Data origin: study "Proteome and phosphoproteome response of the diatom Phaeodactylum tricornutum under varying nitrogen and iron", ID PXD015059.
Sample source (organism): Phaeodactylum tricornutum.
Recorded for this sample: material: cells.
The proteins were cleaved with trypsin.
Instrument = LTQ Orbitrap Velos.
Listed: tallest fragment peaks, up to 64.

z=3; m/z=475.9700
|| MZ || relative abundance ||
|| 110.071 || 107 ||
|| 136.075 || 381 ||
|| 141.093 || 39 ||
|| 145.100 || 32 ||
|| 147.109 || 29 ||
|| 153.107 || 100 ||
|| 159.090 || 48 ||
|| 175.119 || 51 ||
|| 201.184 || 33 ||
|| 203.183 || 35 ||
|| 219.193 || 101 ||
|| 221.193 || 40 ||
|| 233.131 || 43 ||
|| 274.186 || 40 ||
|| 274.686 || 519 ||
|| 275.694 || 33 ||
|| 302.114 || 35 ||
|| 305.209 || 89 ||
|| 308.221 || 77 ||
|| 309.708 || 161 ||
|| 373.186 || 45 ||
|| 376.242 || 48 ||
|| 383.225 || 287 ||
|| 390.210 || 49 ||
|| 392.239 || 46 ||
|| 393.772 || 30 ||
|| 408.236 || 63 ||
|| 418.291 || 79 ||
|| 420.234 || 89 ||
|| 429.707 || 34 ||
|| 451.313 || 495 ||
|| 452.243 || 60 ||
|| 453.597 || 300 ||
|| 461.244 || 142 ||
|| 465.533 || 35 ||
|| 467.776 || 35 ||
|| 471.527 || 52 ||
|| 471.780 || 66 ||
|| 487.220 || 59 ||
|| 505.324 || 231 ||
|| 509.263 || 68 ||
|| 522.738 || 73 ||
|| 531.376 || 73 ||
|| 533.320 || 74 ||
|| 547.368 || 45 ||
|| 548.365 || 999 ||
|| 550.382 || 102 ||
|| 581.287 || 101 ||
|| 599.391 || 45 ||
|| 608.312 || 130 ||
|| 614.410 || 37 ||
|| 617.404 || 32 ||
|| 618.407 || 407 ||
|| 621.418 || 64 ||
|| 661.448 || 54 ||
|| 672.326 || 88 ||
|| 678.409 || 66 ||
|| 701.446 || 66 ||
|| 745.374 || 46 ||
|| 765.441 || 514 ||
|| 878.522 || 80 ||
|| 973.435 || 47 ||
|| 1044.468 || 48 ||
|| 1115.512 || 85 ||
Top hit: [+304.2054]-SLLM[+15.9949]IPK[+304.2054]
Posterior probability: 0.99
Mods: an iTRAQ 8-plex tag on the N-terminus, oxidation on M4 and an iTRAQ 8-plex tag on K7 | Elemental formula: C51[13C]14H116N14[15N]2O16S | From protein: SET domain-containing protein (PTTT1_LOCUS2480, A0A8J9RY90) | Protein's organism: Phaeodactylum tricornutum | Order not fixed by the main ion series: none
Annotated peaks: y2^2+ (274.686), whole tag (305.209), b1 (392.239), y1 (451.313), b2 (505.324), y2 (548.365), b3 (618.407), y3 (661.448), b4-CH4SO (701.446), b4 (765.441), b5 (878.522)